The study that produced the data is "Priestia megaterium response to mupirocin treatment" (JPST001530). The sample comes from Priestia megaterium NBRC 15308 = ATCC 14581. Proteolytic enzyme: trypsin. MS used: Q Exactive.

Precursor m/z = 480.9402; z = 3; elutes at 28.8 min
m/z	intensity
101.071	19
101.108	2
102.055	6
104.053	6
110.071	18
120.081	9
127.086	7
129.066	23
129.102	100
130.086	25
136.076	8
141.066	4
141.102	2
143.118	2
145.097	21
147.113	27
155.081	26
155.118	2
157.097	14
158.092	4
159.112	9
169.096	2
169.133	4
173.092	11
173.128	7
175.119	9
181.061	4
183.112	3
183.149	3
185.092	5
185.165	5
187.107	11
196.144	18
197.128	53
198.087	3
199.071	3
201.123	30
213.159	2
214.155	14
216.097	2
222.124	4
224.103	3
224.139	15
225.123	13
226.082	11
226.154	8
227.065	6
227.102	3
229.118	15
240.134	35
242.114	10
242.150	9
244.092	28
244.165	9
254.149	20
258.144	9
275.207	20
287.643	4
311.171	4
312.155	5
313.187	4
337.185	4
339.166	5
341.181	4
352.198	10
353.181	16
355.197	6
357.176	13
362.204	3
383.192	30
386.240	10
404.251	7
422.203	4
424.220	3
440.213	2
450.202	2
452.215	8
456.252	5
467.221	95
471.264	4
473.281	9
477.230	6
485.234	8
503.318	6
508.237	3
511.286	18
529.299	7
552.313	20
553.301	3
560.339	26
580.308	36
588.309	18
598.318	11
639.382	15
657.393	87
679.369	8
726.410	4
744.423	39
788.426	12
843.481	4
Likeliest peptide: QIQDIVSPGVEKK
Estimated confidence: 99%
Formula: C63H109N17O21
Share of listed intensity explained: 55%
Source protein: TIR domain protein (BG04_4572, A0A0B6AD42)
Taxon: Priestia megaterium
Neutral mass: 1439.799 Da
Stretches of unproven order: Q1-I2, Q3-D4
Matched peaks: y1-H2O = 129.10, b4-H2O = 467.22, y6 = 657.39, y7 = 744.42, b5-H2O = 580.31, internal PGVE = 383.19, y1 = 147.11, y5 = 560.34, y1-NH3 = 130.09, internal PGV = 254.15, y2 = 275.21, a1 = 101.07, internal PGVEK = 511.29, b3-NH3 = 353.18, b2-H2O = 224.14, y6-H2O = 639.38, a2 = 214.16, b2-NH3 = 225.12, internal IQD = 357.18, b5 = 598.32, y3-H2O = 386.24, internal SPG = 242.11, b3-H2O = 352.20, b2 = 242.15, b6-H2O = 679.37, b4 = 485.23, y3 = 404.25, y4 = 503.32, immonium E = 102.06, internal VSPG = 341.18, y7-H2O = 726.41, internal SPG-H2O = 224.10, immonium K = 101.11